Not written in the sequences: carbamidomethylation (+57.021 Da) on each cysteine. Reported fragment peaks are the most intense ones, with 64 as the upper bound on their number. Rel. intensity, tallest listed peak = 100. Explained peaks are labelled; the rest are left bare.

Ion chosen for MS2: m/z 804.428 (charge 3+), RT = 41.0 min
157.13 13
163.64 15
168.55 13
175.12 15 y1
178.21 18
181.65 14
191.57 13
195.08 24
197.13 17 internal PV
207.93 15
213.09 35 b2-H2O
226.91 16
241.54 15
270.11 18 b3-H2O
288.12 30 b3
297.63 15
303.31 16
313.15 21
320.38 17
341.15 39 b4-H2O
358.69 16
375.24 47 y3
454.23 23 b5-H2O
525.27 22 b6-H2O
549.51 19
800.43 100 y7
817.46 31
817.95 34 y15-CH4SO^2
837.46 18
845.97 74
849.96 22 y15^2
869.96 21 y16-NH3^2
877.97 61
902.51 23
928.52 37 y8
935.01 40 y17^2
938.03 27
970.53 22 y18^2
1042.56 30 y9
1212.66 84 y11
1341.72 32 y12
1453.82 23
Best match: ETGALAIGPM(ox)LQ(deam)GLNKPVNDLSR, probability 80%; or ETGALAIGPM(ox)LQGLNKPVNDLSR via the M+1 peak, probability 10%
Deamidation and a 13C precursor both add about 1 Da.
Taxon: Flavobacterium johnsoniae

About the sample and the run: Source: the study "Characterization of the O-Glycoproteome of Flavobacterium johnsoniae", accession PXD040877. Organism: Flavobacterium johnsoniae UW101. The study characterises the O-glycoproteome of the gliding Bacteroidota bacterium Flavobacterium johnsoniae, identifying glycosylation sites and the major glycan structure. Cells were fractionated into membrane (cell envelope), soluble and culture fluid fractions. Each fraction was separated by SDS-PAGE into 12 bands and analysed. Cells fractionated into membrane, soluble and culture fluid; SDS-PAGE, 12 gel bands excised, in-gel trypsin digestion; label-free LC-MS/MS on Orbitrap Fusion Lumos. The proteins had been digested by trypsin. Spectrometer: Orbitrap Fusion Lumos.